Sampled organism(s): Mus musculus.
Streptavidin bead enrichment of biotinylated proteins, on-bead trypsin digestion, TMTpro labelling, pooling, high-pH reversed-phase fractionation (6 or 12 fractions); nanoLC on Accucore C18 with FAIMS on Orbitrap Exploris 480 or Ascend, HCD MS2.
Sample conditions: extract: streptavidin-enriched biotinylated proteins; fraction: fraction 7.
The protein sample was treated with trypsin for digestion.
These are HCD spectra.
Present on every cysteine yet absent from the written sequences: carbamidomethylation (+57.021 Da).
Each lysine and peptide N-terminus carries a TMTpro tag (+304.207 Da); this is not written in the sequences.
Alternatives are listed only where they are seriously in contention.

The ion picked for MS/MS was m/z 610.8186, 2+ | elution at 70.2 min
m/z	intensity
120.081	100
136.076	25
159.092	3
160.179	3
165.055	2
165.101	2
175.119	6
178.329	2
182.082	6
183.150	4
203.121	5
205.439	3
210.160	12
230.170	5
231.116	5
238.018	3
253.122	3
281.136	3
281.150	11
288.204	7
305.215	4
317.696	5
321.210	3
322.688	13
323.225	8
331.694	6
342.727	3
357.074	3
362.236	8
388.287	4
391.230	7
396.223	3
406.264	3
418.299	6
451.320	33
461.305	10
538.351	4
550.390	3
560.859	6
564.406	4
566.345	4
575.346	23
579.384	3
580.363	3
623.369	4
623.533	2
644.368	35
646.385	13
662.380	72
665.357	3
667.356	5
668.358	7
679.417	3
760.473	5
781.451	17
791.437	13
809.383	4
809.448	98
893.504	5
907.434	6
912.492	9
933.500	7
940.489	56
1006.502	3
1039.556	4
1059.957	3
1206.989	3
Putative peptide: GVNSFMVY
Confidence: firm
Calculated monoisotopic mass: 1219.6232 Da
Error: -0.4 ppm
Intensity explained: 66%
Bond coverage: 7 of 7
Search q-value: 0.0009
Protein match: Dihydropyrimidinase-related protein 3 (Dpysl3, Q62188)
Protein positions: 160-167
Observed mass: 1219.623 Da
Order taken from the database: none
Peak identities: y1 (182.082), y2 (281.150), b1 (362.236), b2 (461.305), b3 (575.346), b4 (662.380), b5 (809.448), b6 (940.489), b7 (1039.556), b4-18 (644.368), b5-18 (791.437), a5 (781.451), a6 (912.492), internal MV-28 (203.121), internal MV (231.116), Imm-F (120.081), Imm-Y (136.076), intact tag (305.215)